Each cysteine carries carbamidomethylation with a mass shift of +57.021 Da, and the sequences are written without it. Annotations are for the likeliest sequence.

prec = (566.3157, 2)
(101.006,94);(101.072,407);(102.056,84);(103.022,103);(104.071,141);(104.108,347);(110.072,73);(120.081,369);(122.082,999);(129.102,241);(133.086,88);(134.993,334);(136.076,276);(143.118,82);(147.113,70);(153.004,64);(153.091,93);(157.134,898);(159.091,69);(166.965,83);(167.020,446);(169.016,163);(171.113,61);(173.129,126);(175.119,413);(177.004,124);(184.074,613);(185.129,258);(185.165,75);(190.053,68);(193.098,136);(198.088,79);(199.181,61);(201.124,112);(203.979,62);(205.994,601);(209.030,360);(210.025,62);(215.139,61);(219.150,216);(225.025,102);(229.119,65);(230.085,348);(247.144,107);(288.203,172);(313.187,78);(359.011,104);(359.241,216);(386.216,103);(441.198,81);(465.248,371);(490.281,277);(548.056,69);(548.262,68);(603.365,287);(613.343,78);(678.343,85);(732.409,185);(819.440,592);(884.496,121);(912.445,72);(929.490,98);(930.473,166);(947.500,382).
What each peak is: y_1 +R 175.119 | y_2 +L 288.203 | y_3 +A 359.241 | y_4 +M 490.281 | y_5 +L 603.365 | y_6 +E 732.409 | y_7 +S 819.440 | y_8 +Q 947.500 | b_2 +AI 185.129 | b_3 +Q 313.187 | y_8-H2O 929.490 | y_8-NH3 930.473 | y_8-H2O^2 465.248 | a_2 157.134 | imm Q 101.072 | imm E 102.056
Candidates: {"AIQSELMALR": "99%"}
Mods: none
Molecular formula: C48H86N14O15S
Matched intensity: 37%
Precursor neutral mass: 1130.617 Da
Order taken from the database: A1-I2

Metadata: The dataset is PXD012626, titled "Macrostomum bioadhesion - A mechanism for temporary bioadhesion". The sample analysed here came from Macrostomum lignano. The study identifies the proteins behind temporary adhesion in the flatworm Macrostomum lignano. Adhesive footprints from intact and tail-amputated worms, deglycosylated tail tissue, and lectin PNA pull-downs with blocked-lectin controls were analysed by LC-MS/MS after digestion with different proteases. Sample conditions: strain: DV1. The digest was prepared with trypsin. Data were collected with HCD fragmentation on Q Exactive.